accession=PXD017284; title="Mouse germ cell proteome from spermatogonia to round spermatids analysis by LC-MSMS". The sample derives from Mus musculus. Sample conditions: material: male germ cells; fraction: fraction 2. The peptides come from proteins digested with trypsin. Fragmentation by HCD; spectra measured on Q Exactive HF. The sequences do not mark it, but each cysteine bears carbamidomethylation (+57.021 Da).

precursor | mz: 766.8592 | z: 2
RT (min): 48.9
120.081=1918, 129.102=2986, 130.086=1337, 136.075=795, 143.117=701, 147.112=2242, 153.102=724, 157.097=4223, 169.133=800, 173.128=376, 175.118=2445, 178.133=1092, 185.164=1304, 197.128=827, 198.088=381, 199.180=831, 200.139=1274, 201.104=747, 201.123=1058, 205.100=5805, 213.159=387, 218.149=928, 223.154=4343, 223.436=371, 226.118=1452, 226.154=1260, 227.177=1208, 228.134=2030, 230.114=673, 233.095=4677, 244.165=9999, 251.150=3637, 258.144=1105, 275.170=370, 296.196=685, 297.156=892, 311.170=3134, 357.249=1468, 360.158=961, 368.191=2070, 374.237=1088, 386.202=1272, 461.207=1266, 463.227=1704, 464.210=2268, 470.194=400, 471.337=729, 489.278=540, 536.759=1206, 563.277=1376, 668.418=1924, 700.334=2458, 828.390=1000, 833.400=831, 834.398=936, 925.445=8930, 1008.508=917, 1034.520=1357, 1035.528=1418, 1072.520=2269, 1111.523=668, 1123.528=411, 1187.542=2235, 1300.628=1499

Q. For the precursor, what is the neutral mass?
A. By the relation M = (m/z − 1.00728) × 2, M is 1531.704 Da.

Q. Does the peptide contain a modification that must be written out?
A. None.

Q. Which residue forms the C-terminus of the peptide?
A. Arginine (R).

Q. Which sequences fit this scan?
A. TMLDFPQHVSSDR [confident]

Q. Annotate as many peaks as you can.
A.
ion	m/z
y1	175.118
y4	464.210
y5	563.277
y6	700.334
y7	828.390
y8	925.445
y8^2	463.227
y9	1072.520
y9^2	536.759
y10	1187.542
y11	1300.628
b2	233.095
b4	461.207
a2	205.100
internal-MLD	360.158
immonium F	120.081

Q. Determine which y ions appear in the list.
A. y1, y4, y5, y6, y7, y8, y9, y10 and y11.